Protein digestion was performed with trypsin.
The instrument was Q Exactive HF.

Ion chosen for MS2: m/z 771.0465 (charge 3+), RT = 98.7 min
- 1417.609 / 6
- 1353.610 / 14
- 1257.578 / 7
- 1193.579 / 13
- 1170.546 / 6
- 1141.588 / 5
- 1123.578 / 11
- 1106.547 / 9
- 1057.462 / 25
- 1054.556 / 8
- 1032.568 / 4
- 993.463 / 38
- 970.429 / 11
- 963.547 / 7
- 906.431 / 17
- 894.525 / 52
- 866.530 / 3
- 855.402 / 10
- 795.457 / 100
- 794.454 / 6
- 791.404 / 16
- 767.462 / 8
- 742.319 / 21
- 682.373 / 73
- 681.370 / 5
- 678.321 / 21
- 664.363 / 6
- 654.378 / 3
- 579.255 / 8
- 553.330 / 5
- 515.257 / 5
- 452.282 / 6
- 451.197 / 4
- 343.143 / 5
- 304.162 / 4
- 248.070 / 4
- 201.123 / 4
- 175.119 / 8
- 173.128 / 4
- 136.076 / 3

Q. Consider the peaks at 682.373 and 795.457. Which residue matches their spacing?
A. Taking the difference yields 113.084, in agreement with leucine or isoleucine (L/I), residue mass 113.084.

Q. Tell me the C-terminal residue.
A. R (arginine).

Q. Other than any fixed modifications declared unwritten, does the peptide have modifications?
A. Yes, this peptide carries a TMTpro tag on the N-terminus, carbamidomethylation on C6 and oxidation on M14.

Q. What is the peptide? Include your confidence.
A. {"[TMTpro]-FTELVC[Carbamidomethyl]SLSDIYQM[Oxidation]ER": "99%"}

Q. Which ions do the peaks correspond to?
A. 795.457 -> b_4+, 682.373 -> b_3+, 894.525 -> b_5+, 993.463 -> y_8-CH4SO+, 1057.462 -> y_8+, 742.319 -> y_5+, 678.321 -> y_5-CH4SO+, 906.431 -> y_7-CH4SO+, 791.404 -> y_6-CH4SO+, 1353.610 -> y_11-CH4SO+, 1193.579 -> y_10-CH4SO+, 970.429 -> y_7+, 1123.578 -> b_7-H2O+, 855.402 -> y_6+, 1106.547 -> y_9-CH4SO+, 1054.556 -> b_6+, 175.119 -> y_1+, 579.255 -> y_4+, 767.462 -> a_4+, 1257.578 -> y_10+, 452.282 -> b_1+, 664.363 -> b_3-H2O+, 1417.609 -> y_11+, 1170.546 -> y_9+, 553.330 -> b_2+, 515.257 -> y_4-CH4SO+, 1141.588 -> b_7+, 173.128 -> SL-CO internal, 201.123 -> SL internal, 248.070 -> C[Carbamidomethyl]S internal, 451.197 -> y_3+, 304.162 -> y_2+, 654.378 -> a_3+, 136.076 -> immonium Y, 866.530 -> a_5+

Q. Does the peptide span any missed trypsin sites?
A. Missed sites: 0.

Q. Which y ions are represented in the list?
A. y1, y2, y3, y4, y5, y6, y7, y8, y9, y10 and y11.

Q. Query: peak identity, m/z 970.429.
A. The peak at m/z 970.429 is the ion y_7+, which here means the last 7 residues (DIYQMER), charge 1+.

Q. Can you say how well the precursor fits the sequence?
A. The calculated m/z equals 771.0472; accordingly, the error equals -0.9 ppm.